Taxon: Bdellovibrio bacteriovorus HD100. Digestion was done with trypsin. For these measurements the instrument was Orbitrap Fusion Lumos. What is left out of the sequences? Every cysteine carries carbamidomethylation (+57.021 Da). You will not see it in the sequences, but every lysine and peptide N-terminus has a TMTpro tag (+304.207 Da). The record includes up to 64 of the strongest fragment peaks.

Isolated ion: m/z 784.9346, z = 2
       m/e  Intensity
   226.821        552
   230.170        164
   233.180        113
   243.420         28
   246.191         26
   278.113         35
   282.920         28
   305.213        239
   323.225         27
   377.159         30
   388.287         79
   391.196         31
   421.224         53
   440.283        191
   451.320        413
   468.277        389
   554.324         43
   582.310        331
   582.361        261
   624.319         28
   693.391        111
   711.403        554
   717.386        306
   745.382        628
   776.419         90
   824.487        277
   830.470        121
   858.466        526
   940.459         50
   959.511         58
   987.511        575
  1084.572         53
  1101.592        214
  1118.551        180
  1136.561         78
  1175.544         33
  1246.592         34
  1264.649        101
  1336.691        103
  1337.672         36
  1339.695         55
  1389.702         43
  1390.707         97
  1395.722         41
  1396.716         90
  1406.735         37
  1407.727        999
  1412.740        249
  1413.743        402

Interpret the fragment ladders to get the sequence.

The neutral mass is 1567.855 Da for the 2+ precursor at m/z 784.9346.

Reading from the C-terminal end, the y series starts at water plus a proton (19.018):
y1 451.320: +432.302 = K(+304.21)
y2 582.361: +131.041 = M
y3 711.403: +129.042 = E
y4 824.487: +113.084 = L/I
y6 1101.592: +277.105 = a mass that would fit N + Y
Interval from the last y ion to the full peptide (MH+): 467.27 = Y with the terminal +304.21

The b series goes from the N-terminus, and its starting value is a proton (1.007):
b1 468.277: +467.270 = Y with the terminal +304.21
b3 745.382: +277.105 = a mass that would fit N + Y
b4 858.466: +113.084 = L/I
b5 987.511: +129.045 = E
b6 1118.551: +131.040 = M
Final b -> MH+ less water: 432.30 = K(+304.21)

Combined: Y[277.105 Da]LEMK. These steps give only the mass of each gap. Mass does not tell L from I, so L stands for either.

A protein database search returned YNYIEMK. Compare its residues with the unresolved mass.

NY accounts for the 277.105 gap (calc. 277.106).
Peptide mass: 1567.857 Da (calculated).

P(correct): 0.99
Peak annotations: 278.113 int. NY | 305.213 whole tag | 391.196 int. NYI | 440.283 a1 | 451.320 y1 | 468.277 b1 | 554.324 a2 | 582.361 y2 | 693.391 y3-H2O | 711.403 y3 | 717.386 a3 | 745.382 b3 | 776.419 parent-NH3++ | 824.487 y4 | 830.470 a4 | 858.466 b4 | 959.511 a5 | 987.511 b5 | 1084.572 y6-NH3 | 1101.592 y6 | 1118.551 b6